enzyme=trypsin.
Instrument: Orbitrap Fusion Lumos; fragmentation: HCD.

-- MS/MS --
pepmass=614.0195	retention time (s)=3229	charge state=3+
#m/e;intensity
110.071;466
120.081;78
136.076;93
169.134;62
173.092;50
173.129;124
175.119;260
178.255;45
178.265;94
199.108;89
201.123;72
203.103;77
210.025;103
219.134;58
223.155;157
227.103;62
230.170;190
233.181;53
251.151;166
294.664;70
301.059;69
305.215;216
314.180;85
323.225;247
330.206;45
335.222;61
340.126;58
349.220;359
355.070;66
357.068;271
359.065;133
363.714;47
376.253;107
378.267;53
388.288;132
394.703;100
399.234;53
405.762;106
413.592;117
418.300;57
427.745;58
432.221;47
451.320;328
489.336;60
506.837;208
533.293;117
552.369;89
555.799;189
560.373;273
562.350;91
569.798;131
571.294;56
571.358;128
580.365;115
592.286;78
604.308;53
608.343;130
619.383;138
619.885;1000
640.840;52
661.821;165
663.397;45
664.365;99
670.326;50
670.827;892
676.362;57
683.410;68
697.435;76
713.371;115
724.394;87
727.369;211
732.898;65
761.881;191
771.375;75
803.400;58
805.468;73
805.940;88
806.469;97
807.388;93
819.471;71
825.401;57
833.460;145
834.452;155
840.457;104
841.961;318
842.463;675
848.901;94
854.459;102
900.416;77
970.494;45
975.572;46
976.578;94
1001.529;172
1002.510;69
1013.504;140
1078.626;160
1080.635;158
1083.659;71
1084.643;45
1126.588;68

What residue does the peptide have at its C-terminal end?
Arginine, written R.

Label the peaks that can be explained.
175.119 y1, 432.221 y3, 294.664 y4^2, 394.703 y6^2, 640.840 y10^2, 676.362 y11^2, 732.898 y12^2, 376.253 b1, 489.336 b2, 560.373 b3, 697.435 b4, 349.220 b4^2, 405.762 b5^2, 562.350 b8^2, 833.460 b12^2, 571.294 y4-NH3, 771.375 y6-NH3, 900.416 y7-NH3, 1013.504 y8-NH3, 1126.588 y9-NH3, 724.394 y12-NH3^2, 608.343 precursor-NH3^3, 110.071 immonium H, 305.215 intact tag

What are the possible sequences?
[TMTpro]-ALAHLLEAERQER
Assignment confidence: high, 99%

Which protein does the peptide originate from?
ProSAAS (Pcsk1n, Q9QXV0), residues 78 to 90.

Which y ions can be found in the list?
y1, y3, y4, y6, y10, y11 and y12.

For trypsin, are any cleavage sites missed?
1, on the C-terminal side of R10.

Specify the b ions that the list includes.
b1, b2, b3, b4, b5, b8 and b12.